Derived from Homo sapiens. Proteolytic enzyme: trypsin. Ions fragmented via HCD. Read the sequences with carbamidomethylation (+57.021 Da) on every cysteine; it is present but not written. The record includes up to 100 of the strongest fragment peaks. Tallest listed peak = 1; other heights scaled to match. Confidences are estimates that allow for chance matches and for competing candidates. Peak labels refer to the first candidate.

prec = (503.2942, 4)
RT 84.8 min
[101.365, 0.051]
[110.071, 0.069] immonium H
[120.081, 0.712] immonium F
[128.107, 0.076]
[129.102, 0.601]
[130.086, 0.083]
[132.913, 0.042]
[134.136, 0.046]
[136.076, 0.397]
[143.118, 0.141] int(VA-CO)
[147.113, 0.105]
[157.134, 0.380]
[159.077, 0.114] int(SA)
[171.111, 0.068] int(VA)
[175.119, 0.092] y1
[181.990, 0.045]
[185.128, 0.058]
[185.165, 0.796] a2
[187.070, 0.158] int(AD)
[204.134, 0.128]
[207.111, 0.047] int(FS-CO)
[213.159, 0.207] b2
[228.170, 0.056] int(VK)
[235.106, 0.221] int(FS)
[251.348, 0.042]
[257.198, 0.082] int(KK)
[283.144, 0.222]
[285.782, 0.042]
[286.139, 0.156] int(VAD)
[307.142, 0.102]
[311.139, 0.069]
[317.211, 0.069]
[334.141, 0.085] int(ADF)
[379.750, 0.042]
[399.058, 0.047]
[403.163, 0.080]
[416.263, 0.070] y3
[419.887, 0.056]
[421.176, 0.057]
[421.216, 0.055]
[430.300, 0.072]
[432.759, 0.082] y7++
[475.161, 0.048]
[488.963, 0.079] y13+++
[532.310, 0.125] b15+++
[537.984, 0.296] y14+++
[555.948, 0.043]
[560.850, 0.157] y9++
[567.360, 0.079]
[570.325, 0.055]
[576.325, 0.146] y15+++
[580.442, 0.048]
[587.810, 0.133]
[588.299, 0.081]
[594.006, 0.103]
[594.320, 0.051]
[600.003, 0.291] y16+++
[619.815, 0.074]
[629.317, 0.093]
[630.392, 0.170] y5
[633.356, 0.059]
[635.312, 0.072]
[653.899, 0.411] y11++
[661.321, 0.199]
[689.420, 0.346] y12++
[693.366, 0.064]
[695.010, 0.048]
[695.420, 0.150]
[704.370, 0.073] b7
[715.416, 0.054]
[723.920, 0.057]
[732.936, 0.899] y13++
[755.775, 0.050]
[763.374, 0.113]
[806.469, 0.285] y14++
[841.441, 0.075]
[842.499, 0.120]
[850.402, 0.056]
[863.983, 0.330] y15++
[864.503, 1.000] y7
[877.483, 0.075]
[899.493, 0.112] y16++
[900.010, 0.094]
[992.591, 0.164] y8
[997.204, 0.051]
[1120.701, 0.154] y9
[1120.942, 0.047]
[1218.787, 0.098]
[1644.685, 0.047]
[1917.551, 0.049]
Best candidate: IVADFSASVKKPHTLLQR (confidence 99%)
Mods: none | Formula: C91H152N26O25 | Mass error: +2.7 ppm | Bond coverage: 12 of 17 | Observed mass: 2009.148 Da